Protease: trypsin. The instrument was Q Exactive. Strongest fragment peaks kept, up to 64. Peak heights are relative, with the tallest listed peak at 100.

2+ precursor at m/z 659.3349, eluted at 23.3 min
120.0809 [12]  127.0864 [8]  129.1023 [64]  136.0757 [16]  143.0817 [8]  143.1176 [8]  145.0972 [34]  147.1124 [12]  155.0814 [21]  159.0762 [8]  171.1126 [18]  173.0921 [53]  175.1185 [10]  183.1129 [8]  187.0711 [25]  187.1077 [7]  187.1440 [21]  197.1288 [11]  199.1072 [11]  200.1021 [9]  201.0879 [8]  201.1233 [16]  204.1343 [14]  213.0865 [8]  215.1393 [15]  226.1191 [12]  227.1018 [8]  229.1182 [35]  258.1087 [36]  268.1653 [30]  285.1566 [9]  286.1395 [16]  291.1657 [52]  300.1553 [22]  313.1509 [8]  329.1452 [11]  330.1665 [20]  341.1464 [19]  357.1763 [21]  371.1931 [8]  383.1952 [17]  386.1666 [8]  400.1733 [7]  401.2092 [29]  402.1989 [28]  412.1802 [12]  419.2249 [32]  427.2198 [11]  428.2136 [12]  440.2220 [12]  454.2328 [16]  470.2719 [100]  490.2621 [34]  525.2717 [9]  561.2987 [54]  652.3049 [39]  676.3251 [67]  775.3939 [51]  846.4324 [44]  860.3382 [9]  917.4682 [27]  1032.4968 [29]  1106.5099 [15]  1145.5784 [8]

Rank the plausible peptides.
ATLDAAVDAAQSGK (secure)

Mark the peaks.
y1-H2O+ 129.1023, internal AA 143.0817, internal AV-CO 143.1176, a2+ 145.0972, y1+ 147.1124, b2-H2O+ 155.0814, internal DA-CO 159.0762, internal AV 171.1126, b2+ 173.0921, internal DA 187.0711, y2-NH3+ 187.1077, internal TL-CO 187.1440, internal TL-H2O 197.1288, internal AQ 200.1021, internal LD-CO 201.1233, y2+ 204.1343, internal TL 215.1393, internal LD 229.1182, internal DAA 258.1087, b3-H2O+ 268.1653, internal AVD 286.1395, y3+ 291.1657, internal LDA 300.1553, internal TLD 330.1665, internal DAAV 357.1763, internal LDAA 371.1931, b4-H2O+ 383.1952, internal DAAQ 386.1666, y4-NH3+ 402.1989, y4+ 419.2249, b5-H2O+ 454.2328, y5+ 490.2621, b6-H2O+ 525.2717, y6+ 561.2987, y7+ 676.3251, y8+ 775.3939, y9+ 846.4324, y10+ 917.4682, y11+ 1032.4968, y12+ 1145.5784

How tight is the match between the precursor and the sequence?
Taking 659.3359 as the calculated m/z, the error equals -1.5 ppm.

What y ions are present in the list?
y1, y2, y3, y4, y5, y6, y7, y8, y9, y10, y11 and y12.

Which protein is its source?
Phosphoglycerate kinase (AA0117_g309, A0A177DQW9, Alternaria alternata), residues 354 to 367.